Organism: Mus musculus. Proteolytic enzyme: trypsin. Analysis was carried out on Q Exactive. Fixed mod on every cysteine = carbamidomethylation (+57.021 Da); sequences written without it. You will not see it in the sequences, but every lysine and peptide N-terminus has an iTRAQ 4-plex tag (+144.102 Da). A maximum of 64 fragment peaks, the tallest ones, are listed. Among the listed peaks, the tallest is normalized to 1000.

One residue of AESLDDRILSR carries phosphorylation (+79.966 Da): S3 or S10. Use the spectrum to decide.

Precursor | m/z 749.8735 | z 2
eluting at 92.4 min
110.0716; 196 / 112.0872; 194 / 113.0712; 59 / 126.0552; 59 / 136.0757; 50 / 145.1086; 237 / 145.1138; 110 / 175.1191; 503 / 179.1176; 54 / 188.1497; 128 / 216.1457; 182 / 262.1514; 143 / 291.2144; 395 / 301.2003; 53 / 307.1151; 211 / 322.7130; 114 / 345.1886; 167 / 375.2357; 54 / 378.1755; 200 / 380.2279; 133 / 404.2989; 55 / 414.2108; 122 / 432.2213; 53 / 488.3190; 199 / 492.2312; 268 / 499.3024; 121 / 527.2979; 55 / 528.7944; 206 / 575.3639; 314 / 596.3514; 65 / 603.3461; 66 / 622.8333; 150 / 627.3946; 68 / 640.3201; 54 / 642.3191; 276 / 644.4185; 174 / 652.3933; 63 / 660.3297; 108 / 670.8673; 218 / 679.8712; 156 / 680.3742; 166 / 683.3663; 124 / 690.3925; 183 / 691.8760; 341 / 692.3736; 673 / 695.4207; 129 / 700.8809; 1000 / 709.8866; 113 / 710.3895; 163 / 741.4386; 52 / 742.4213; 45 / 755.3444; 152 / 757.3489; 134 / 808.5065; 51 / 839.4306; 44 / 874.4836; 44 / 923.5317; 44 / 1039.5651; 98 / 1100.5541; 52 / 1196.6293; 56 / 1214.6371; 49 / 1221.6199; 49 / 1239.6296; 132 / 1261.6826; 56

Compatible with y2 at 262.1514, y4 at 488.3190 and y5 at 644.4185: S3. Not compatible: S10. The modification is assigned to S3: AES(+79.97)LDDRILSR.

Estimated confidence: confident, 99%
Peak assignments: 112.09 immonium R-NH3, 145.11 whole tag, 175.12 y1, 188.15 a1, 216.15 b1, 262.15 y2, 322.71 y5^2, 345.19 b2, 375.24 y3, 380.23 y6^2, 414.21 b3-H3PO4, 488.32 y4, 527.30 b4-H3PO4, 528.79 y9-H3PO4^2, 627.39 y5-NH3, 642.32 b5-H3PO4, 644.42 y5, 700.88 precursor-H3PO4^2, 741.44 y6-H2O, 742.42 y6-NH3, 757.35 b6-H3PO4, 874.48 y7